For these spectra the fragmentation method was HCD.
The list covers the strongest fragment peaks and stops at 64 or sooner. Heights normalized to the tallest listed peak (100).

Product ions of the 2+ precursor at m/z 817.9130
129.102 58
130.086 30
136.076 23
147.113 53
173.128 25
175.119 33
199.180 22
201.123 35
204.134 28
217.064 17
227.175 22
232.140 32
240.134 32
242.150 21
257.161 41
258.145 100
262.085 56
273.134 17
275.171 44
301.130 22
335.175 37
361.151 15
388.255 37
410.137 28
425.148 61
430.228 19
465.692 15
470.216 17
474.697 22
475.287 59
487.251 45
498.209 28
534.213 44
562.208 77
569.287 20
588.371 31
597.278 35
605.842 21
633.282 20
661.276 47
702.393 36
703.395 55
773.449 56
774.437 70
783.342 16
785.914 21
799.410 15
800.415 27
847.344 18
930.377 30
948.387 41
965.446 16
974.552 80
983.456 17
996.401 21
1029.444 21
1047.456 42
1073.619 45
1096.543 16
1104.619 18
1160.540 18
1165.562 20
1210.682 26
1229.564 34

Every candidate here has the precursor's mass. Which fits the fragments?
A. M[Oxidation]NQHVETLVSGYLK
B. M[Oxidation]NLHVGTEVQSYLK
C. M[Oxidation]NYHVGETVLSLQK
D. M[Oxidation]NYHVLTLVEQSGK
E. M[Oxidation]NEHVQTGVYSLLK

M[Oxidation]NYHVGETVLSLQK, option C. Matched ions (b and y): 2 for A, 2 for B, 18 for C, 10 for D and 2 for E.

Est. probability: 0.99
Fragment ions:
258.145,y2-NH3
974.552,y9
562.208,b4
425.148,b3
475.287,y4
129.102,y1-H2O
262.085,b2
147.113,y1
661.276,b5
1073.619,y10
534.213,a4
275.171,y2
1047.456,b9
948.387,b8
257.161,y2-H2O
388.255,y3
597.278,b5-CH4SO
201.123,int. TV
1229.564,b11-H2O
588.371,y5
930.377,b8-H2O
130.086,y1-NH3
498.209,b4-CH4SO
1210.682,y11
173.128,int. TV-CO
136.076,Imm-Y
301.130,int. YH
474.697,b8²⁺
785.914,precursor-CH4SO²⁺
605.842,y11²⁺
1029.444,b9-H2O
242.150,int. LQ
633.282,a5
1160.540,b10
847.344,b7
273.134,int. YH-CO
983.456,b9-CH4SO
1096.543,b10-CH4SO
783.342,b7-CH4SO
361.151,b3-CH4SO
465.692,b8-H2O²⁺